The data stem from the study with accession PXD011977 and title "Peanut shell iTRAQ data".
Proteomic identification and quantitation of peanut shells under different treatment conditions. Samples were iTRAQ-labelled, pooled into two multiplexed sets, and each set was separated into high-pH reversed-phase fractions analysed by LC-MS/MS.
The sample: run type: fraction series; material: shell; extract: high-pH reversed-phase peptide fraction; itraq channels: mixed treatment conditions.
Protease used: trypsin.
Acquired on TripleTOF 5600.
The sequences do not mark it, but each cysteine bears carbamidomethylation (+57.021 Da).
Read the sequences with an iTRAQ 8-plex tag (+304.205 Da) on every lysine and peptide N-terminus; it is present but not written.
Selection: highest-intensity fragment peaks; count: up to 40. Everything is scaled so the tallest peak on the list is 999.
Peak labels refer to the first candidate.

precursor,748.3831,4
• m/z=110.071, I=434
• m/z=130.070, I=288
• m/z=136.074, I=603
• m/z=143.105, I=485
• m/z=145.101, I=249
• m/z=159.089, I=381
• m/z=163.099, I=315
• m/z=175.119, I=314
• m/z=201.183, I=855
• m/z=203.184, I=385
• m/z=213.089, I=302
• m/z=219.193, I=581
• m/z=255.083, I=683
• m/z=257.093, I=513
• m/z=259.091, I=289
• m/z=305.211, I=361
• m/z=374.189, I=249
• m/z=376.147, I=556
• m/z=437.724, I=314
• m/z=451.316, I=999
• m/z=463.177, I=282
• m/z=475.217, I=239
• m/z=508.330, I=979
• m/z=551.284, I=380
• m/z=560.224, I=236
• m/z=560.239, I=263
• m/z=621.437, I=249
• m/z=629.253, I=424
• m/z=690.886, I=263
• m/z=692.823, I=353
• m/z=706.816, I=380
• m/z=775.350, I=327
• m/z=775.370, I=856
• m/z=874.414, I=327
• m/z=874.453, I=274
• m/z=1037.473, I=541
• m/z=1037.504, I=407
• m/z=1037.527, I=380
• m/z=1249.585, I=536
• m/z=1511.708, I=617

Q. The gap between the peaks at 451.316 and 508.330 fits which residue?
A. Spacing 57.014 -> glycine (G), residue mass 57.021.

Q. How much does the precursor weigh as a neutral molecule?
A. Neutral mass = 4 × (m/z − 1.00728) = 2989.503 Da.

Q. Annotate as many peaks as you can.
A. 451.316 y1, 508.330 y2, 690.886 y10 2+, 551.284 b2, 775.370 b4, 874.453 b5, 437.724 b5 2+, 1037.504 b6, 1249.585 b8, 706.816 b9 2+, 1511.708 b10, 213.089 int PD, 376.147 int YPD, 475.217 int VYPD, 560.239 int PPSYD, 110.071 imm. H, 136.074 imm. Y, 305.211 tag ion

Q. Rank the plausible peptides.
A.
#1 MDSHVYPDYVVPPSYDSLLGK (prob. 99%)

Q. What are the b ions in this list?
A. b2, b4, b5, b6, b8, b9 and b10.

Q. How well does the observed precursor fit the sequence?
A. With a calculated m/z of 748.3912, the error comes to -10.8 ppm.

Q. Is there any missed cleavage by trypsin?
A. Missed cleavages: none.